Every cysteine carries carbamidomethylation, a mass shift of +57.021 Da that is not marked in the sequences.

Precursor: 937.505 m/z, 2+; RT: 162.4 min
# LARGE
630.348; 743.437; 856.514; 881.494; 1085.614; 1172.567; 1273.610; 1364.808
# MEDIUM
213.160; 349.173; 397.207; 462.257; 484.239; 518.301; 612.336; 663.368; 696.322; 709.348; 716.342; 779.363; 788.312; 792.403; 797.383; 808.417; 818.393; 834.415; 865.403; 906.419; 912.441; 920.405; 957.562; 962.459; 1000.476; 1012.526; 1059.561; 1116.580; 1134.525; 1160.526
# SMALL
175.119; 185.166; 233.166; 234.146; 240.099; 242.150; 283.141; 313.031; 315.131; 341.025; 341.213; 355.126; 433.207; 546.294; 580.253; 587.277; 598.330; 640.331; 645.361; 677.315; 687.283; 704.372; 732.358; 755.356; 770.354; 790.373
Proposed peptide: IVLTCSDGATILPAIDSK
How sure: firm
Molecular formula: C81H140N20O28S | Monoisotopic mass: 1872.9867 Da | Matched intensity: 37% | Bonds covered: 9 of 17 | Protein: SAG-related sequence SRS55A (TGRH88_049000, A0A7J6JWM8) | Position in protein: 56-73 | Species: Toxoplasma gondii
Ion assignments: 234.146 (y2) | 349.173 (y3) | 462.257 (y4) | 630.348 (y6) | 743.437 (y7) | 856.514 (y8) | 957.562 (y9) | 1085.614 (y11) | 213.160 (b2) | 612.336 (y6-18) | 1000.476 (b10-18) | 185.166 (a2) | 397.207 (int. PAID) | 484.239 (int. PAIDS)

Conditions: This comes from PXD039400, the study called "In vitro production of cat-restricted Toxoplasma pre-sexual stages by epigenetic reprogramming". Organisms in this study: Homo sapiens and Toxoplasma gondii RH. Infected human fibroblasts were lysed in cell lysis buffer. Proteins were stacked on a NuPAGE gel and digested in-gel with trypsin. NanoLC-MS/MS used a 200 cm µPAC column, a 360-min gradient and a Q Exactive HF. Protease used: trypsin. Instrument for these spectra: Q Exactive HF.